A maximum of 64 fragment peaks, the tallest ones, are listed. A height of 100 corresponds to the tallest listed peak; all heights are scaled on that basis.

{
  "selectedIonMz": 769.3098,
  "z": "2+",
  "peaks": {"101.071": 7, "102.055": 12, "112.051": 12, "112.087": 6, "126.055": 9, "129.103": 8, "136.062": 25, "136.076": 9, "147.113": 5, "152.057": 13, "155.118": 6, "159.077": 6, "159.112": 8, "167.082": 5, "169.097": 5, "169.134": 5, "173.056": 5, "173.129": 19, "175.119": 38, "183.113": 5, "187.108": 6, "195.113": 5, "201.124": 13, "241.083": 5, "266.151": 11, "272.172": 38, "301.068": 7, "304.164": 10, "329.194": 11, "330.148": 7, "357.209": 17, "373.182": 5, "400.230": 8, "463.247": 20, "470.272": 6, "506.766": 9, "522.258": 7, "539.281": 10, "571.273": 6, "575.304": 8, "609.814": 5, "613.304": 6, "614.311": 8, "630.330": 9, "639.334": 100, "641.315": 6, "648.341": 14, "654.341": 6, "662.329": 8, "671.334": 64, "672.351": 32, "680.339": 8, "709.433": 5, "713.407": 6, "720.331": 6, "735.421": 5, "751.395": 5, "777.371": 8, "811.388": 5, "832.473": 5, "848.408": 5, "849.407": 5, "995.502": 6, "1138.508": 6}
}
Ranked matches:
1. SLM[Oxidation]S[Phospho]PDIARS[Phospho]ER: weak
2. S[Phospho]LM[Oxidation]SPDIARS[Phospho]ER: weak
The fragments leave the site open.
Source protein: Mitochondrial ribosomal protein subunit S4 (NCU10311, A7UXE7)
Protein's organism: Neurospora crassa
Measured neutral mass: 1536.605 Da
Peak annotations (best match): {"102.055": "Imm-E", "112.087": "Imm-R-NH3", "173.129": "a2", "175.119": "y1", "183.113": "b2-H2O", "201.124": "b2", "304.164": "y2", "330.148": "b3-H2O", "357.209": "y6-H3PO4(2+)", "373.182": "y3-H3PO4", "463.247": "y8-H3PO4(2+)", "713.407": "y6-H3PO4", "720.331": "prec-H3PO4(2+)", "811.388": "y6"}

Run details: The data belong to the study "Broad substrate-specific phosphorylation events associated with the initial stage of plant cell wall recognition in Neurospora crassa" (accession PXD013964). Sample species: Neurospora crassa. Sample details: strain: FGSC 2489; genotype: wild type; medium: Vogel's salts, pre-grown on 2% sucrose; treatment: cellobiose; dose: 0.5%; time: 2 minute; extract: IMAC phosphopeptide enrichment. Digestion: trypsin. Tandem mass spectra were obtained on Q Exactive.